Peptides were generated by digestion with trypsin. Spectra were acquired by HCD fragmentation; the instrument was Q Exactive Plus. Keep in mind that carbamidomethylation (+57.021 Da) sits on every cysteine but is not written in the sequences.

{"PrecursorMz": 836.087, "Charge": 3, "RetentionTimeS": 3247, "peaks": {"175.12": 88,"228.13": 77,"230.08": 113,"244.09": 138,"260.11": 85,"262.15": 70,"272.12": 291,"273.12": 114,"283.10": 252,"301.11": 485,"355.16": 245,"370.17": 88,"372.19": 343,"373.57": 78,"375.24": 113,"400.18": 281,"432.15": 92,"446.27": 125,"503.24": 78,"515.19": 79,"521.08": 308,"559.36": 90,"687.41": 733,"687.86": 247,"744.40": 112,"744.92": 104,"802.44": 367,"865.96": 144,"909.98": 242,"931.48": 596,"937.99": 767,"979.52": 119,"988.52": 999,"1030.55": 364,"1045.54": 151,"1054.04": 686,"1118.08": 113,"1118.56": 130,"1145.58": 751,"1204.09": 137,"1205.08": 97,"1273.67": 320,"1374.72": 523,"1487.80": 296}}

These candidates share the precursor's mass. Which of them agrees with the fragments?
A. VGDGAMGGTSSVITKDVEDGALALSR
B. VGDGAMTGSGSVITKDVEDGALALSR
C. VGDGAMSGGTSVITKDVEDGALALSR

The answer is B. The number of matched b and y ions is 21 for A, 23 for B and 21 for C.

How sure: 99%
Marked peaks: {"988.52": "y20²⁺", "937.99": "y19²⁺", "1145.58": "y11", "687.41": "y7", "1054.04": "y21²⁺", "931.48": "y9", "1374.72": "y13", "301.11": "int GDGA", "802.44": "y8", "1030.55": "y10", "372.19": "a5", "1273.67": "y12", "1487.80": "y14", "272.12": "b3", "400.18": "b5", "687.86": "y13²⁺", "865.96": "y17²⁺", "244.09": "int DGA", "1204.09": "y25²⁺", "446.27": "y4", "979.52": "y20-H2O²⁺", "375.24": "y3", "230.08": "int GDG", "1118.08": "y23²⁺", "744.40": "y14²⁺", "559.36": "y5", "175.12": "y1", "260.11": "int GAM", "262.15": "y2"}